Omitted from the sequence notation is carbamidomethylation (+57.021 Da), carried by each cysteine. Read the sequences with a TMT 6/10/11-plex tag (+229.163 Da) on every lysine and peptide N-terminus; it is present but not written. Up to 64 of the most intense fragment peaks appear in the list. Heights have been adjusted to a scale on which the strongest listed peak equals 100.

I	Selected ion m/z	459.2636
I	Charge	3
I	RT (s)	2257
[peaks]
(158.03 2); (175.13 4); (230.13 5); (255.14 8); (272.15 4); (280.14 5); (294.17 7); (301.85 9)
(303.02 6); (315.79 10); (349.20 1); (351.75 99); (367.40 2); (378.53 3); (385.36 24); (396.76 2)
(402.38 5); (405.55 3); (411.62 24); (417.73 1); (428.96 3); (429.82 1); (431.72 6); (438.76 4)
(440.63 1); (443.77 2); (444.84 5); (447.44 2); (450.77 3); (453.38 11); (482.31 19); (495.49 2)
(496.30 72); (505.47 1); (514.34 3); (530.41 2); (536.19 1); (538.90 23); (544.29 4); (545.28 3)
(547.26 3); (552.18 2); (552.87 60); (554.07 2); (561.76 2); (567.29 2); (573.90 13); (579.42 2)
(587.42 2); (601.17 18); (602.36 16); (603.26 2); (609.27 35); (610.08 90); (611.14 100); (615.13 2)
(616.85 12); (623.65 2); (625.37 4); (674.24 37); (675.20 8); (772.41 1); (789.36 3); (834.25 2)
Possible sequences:
1) KDCELPR | confident, 99%
Error: -0.4 ppm
Backbone bonds with an ion: 6 of 6
Protein match: Complement factor I (CFI, P05156)
Position in protein: 442-448
Taxon: Homo sapiens
Order taken from the database: none
Annotation: {"y1 +R": 175.13, "y2 +P": 272.15, "y3 +L": 385.36, "y4 +E": 514.34, "y5 +C": 674.24, "y6 +D": 789.36, "b1 +K": 587.42, "b2^2 +D": 351.75, "b4^2 +CE": 496.30, "b5^2 +L": 552.87, "b6^2 +P": 601.17, "y2-17": 255.14, "precursor-18^3": 453.38, "y5+i": 675.20}

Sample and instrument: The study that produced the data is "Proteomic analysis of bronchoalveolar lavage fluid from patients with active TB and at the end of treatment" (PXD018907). The sample analysed here came from Homo sapiens. Recorded for this sample: material: bronchoalveolar lavage fluid supernatant; mixed groups: active TB pretreatment and end of treatment in one TMT set; extract: albumin and IgG depleted, C18 StageTip fractionated peptides; fraction: fraction 3. For digestion, trypsin was used. Peptides were fragmented with CID and the spectra were recorded on Orbitrap Fusion Lumos. MS2 resolution: low (0.5 m/z tolerance).